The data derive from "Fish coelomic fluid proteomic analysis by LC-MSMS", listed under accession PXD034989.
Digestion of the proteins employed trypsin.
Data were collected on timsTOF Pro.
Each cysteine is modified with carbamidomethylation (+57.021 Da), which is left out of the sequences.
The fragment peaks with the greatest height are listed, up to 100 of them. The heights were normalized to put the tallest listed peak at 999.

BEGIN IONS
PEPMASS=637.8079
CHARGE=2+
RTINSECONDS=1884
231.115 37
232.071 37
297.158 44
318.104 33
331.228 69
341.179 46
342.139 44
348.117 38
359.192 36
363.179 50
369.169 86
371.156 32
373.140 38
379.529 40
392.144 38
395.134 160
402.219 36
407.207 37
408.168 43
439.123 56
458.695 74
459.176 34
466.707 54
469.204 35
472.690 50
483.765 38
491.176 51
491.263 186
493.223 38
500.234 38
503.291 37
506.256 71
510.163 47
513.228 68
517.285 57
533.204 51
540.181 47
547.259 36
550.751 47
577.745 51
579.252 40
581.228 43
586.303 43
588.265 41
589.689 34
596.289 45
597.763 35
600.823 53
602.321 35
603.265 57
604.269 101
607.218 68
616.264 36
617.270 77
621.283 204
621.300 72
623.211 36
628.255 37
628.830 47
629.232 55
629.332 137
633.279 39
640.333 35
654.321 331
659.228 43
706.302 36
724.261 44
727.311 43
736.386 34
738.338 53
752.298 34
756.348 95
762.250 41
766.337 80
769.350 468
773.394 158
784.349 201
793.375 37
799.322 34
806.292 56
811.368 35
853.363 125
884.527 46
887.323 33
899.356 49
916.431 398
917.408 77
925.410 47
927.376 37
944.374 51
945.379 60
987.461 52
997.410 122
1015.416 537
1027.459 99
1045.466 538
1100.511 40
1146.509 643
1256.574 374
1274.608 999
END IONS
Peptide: KTEFDYCAIK
Conf.: 0.99
Formula: C57H87N13O18S
Theoretical neutral mass: 1273.6013 Da
Precursor error: -0.0 ppm
Matched intensity: 60%
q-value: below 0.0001
Observed mass: 1273.601 Da
Residues the ladder does not order: I9-K10
Matched peaks: y_3 (331.228) | b_3-18 (341.179) | b_3 (359.192) | internal EFD (392.144) | internal YCA (395.134) | internal DYC (439.123) | b_7^2 (472.690) | y_4 (491.263) | b_4 (506.256) | internal DYCA (510.163) | b_5-18 (603.265) | b_5-17 (604.269) | b_5 (621.283) | y_5 (654.321) | a_6 (756.348) | b_6-18 (766.337) | y_6 (769.350) | b_6 (784.349) | y_7 (916.431) | b_7 (944.374) | b_7 M+1 (945.379) | b_8-18 (997.410) | b_8 (1015.416) | y_8-18 (1027.459) | y_8 (1045.466) | y_9 (1146.509) | parent (1274.608)